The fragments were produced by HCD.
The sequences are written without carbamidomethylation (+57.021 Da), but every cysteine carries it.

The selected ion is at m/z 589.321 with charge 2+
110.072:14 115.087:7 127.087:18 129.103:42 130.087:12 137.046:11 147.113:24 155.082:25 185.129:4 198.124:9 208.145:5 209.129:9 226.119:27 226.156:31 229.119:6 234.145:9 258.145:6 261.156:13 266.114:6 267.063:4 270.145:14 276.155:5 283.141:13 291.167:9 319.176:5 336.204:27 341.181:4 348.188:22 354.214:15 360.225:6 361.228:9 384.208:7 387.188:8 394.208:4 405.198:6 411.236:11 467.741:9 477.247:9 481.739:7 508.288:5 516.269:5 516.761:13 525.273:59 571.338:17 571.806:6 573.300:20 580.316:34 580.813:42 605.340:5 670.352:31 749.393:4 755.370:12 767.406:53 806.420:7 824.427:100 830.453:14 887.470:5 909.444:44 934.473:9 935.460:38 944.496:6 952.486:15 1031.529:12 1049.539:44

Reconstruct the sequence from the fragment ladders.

The neutral mass calculated from the precursor m/z 589.321 and charge 2+ is 1176.627 Da.

y ions: C-terminus first, starting mass water plus a proton (19.018):
y1 147.113: +128.095 = K
y2 234.145: +87.032 = S
y3 291.167: +57.022 = G
y4 348.188: +57.021 = G
y6 573.300: +225.112 = a mass that would fit P + Q
y7 670.352: +97.052 = P
y8 767.406: +97.054 = P
y9 824.427: +57.021 = G
y10 952.486: +128.059 = Q
y11 1049.539: +97.053 = P
Final y -> MH+: 128.10 = K

Beginning at a proton (1.007), read the b ions from the N-terminus:
b2 226.156: +225.149 = a mass that would fit K + P
b3 354.214: +128.058 = Q
b4 411.236: +57.022 = G
b5 508.288: +97.052 = P
b6 605.340: +97.052 = P
b8 830.453: +225.113 = a mass that would fit P + Q
b9 887.470: +57.017 = G
b10 944.496: +57.026 = G
b11 1031.529: +87.033 = S
Subtract the last b ion from the whole peptide (MH+, less water): 128.10 = K

From these steps alone: KPQGPP<gap 225.113>GGSK.

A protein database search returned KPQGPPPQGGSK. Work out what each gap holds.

- PQ: calculated 225.111, observed 225.113
The peptide's calculated mass is 1176.625 Da.

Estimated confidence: 99%
Ions assigned:
127.09,internal GP-CO
129.10,y1-H2O+
130.09,y1-NH3+
147.11,y1+
155.08,internal GP
198.12,internal PQ-CO
208.15,b2-H2O+
209.13,b2-NH3+
226.12,internal PQ
226.16,b2+
234.15,y2+
283.14,internal PQG
291.17,y3+
336.20,b3-H2O+
348.19,y4+
354.21,b3+
384.21,y8++
394.21,b4-NH3+
411.24,b4+
467.74,y10-H2O++
477.25,internal PQGPP
508.29,b5+
516.27,b11++
516.76,y11-NH3++
525.27,y11++
573.30,y6+
580.32,prec-H2O++
580.81,prec-NH3++
605.34,b6+
670.35,y7+
749.39,y8-H2O+
767.41,y8+
806.42,y9-H2O+
824.43,y9+
830.45,b8+
887.47,b9+
934.47,y10-H2O+
935.46,y10-NH3+
944.50,b10+
952.49,y10+
1031.53,b11+
1049.54,y11+